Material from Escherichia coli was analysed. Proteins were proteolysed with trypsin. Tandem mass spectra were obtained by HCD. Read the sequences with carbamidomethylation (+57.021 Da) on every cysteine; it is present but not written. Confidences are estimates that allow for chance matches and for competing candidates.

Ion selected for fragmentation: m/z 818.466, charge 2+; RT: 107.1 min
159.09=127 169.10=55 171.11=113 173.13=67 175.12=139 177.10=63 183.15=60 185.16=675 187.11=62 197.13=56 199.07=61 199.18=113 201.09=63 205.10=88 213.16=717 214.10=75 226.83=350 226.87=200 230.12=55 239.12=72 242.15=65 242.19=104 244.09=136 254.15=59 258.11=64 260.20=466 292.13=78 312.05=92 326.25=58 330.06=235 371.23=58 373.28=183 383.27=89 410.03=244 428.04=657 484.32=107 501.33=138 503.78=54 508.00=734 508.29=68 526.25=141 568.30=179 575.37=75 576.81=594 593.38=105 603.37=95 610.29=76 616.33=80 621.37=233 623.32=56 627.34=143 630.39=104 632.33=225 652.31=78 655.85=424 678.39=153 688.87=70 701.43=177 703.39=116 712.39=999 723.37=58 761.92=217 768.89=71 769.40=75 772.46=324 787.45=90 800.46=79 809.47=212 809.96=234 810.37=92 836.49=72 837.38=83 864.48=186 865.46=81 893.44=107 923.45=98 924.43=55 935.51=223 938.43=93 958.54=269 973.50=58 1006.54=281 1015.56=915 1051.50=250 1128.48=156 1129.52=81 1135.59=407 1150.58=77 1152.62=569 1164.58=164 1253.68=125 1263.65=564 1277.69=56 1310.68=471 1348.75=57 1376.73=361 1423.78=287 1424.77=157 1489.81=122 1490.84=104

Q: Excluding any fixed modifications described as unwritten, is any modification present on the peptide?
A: No, nothing to report.

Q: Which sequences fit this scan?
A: IVIGTHGWAAEQLLK
Match confidence: almost certain

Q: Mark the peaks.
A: 159.09 is W immonium; 171.11 is internal IG; 185.16 is a2; 201.09 is internal AE; 213.16 is b2; 230.12 is internal EQ-CO; 239.12 is internal TH; 242.15 is internal QL; 242.19 is y2-H2O; 258.11 is internal EQ; 260.20 is y2; 326.25 is b3; 373.28 is y3; 383.27 is b4; 484.32 is b5; 503.78 is b10^2; 508.29 is y9^2; 568.30 is b11^2; 576.81 is y10^2; 603.37 is b6-H2O; 621.37 is b6; 623.32 is b12-H2O^2; 627.34 is y11^2; 630.39 is y5; 632.33 is b12^2; 655.85 is y12^2; 678.39 is b7; 688.87 is b13^2; 701.43 is y6; 703.39 is y13-H2O^2; 712.39 is y13^2; 761.92 is y14^2; 772.46 is y7; 809.96 is prec-NH3^2; 864.48 is b8; 935.51 is b9; 958.54 is y8; 1006.54 is b10; 1015.56 is y9; 1135.59 is b11; 1152.62 is y10; 1253.68 is y11; 1263.65 is b12; 1310.68 is y12; 1376.73 is b13; 1423.78 is y13; 1489.81 is b14

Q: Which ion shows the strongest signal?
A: m/z 712.39 is assigned as y13^2, that is, the last 13 residues (IGTHGWAAEQLLK), charge 2+.

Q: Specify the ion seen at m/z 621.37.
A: Peak m/z 621.37 -> b6: the first 6 residues (IVIGTH), charge 1+.